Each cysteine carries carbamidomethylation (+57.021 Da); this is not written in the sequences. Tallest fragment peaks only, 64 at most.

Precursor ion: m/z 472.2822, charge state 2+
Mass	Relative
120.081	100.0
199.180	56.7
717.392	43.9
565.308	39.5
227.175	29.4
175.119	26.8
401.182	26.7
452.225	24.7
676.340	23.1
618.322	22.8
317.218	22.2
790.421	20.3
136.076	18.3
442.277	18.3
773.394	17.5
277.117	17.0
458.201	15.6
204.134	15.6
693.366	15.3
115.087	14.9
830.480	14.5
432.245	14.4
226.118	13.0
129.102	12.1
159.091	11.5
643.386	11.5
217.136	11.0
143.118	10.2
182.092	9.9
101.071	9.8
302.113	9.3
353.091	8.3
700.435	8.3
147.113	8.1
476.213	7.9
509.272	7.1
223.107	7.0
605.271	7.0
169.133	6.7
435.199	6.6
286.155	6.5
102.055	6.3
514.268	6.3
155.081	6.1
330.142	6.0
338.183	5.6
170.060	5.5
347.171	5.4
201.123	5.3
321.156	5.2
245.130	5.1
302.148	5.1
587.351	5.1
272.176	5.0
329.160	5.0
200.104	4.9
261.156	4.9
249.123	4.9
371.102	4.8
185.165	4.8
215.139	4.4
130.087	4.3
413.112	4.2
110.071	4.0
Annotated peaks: 147.113 y1 | 204.134 y2 | 317.218 y3 | 432.245 y4 | 618.322 y5 | 717.392 y6 | 830.480 y7 | 227.175 b2 | 129.102 y1-H2O | 130.087 y1-NH3 | 199.180 a2 | 401.182 internal VWD | 514.268 internal LVWD | 159.091 imm. W
Hits:
  ILVWDIGK [confident]
Mods: none | Calculated monoisotopic mass: 942.5539 Da | Intensity explained: 32% | Backbone bonds with an ion: 7 of 7 | Protein's organism: Danio rerio | Order taken from the database: none

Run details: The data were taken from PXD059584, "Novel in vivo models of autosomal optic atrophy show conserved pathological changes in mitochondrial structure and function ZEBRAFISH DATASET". The sample under study is from Danio rerio. Recorded for this sample: material: larval heads. Digestion protease: trypsin. MS used: Q Exactive. Processing: isotope clusters collapsed and converted to charge 1; other peaks left as measured.